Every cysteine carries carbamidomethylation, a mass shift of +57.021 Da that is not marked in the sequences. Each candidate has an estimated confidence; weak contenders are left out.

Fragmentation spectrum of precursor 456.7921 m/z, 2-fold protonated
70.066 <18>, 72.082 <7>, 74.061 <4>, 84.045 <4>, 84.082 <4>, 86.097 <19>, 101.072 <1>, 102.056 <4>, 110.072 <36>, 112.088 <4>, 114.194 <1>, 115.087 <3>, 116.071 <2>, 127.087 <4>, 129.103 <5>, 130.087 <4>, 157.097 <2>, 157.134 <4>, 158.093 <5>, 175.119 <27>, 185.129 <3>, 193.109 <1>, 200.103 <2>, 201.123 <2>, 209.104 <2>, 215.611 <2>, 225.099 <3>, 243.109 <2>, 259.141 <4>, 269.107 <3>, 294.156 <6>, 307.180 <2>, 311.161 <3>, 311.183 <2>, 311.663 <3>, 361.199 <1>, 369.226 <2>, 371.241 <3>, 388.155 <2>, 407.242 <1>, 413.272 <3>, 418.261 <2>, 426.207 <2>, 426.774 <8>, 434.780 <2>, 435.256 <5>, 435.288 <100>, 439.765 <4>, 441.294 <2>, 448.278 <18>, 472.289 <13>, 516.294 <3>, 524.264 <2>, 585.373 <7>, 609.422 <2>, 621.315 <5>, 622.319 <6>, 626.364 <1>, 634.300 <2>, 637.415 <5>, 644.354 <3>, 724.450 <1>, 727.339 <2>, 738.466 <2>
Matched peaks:
175.119: y1
86.097: imm. L/I
448.278: precursor-NH3(2+)
70.066: imm. P
472.289: y4
585.373: y5
72.082: imm. V
637.415: b5
158.093: y1-NH3
112.088: imm. R-NH3
259.141: y2-NH3
74.061: imm. T
371.241: y6(2+)
441.294: b3
738.466: b6
311.183: b2-NH3
609.422: a5
724.450: y6-NH3
Putative peptide: K[Carbamyl]RLPVTR (prob. 0.85)
Modified residues: carbamylation on K1
Chemical formula: C39H73N15O10
Calculated mass: 911.5665 Da
Mass error: +3.5 ppm
Cleavages seen: 5 of 6
From protein: IrrE N-terminal-like domain-containing protein (NITINOP_0890, A0A0S4KRA8)
Position in protein: 58-64
Observed mass: 911.570 Da

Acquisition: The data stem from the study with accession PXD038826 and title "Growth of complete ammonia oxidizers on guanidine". This one is from Candidatus Nitrospira inopinata. Cells lysed in urea/thiourea, reduced with DTT, alkylated with iodoacetamide, trypsin digested, desalted on C18 ZipTips; nanoLC-MS on Q Exactive HF, Orbitrap MS 350-1550 m/z at 120,000 resolution. Protease for the digest: trypsin. Instrument: Q Exactive HF; fragmentation: HCD.